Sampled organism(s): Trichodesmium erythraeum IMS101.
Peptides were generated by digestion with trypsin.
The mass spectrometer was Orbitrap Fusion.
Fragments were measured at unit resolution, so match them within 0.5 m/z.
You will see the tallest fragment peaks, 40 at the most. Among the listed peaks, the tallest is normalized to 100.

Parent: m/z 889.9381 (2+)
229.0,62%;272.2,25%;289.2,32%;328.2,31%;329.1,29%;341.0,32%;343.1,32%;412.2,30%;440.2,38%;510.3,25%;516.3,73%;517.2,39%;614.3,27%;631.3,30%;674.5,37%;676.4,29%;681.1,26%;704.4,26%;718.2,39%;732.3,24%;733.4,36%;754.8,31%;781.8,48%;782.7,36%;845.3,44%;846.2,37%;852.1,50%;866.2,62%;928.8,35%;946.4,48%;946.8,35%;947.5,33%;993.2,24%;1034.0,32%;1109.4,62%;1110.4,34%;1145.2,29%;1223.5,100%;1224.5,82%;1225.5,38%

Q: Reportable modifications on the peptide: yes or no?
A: The answer is no.

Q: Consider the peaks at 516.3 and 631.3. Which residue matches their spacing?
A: The spacing comes out at 115.0. That corresponds to aspartate (D), residue mass 115.0.

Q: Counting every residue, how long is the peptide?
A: It has 15 residues.

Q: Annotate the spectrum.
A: 289.2 is y(2) +NR, 516.3 is y(4) +LN, 631.3 is y(5) +D, 732.3 is y(6) +T, 845.3 is y(7) +L, 946.4 is y(8) +T, 1109.4 is y(9) +Y, 1223.5 is y(10) +N, 229.0 is b(2) +VE, 343.1 is b(3) +N, 272.2 is y(2)-NH3, 614.3 is y(5)-NH3, 440.2 is b(4)-NH3, 1110.4 is y(9) 13C, 1224.5 is y(10) 13C

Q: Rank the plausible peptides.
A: VENNVNYTLTDLNNR
ID confidence: secure, 99%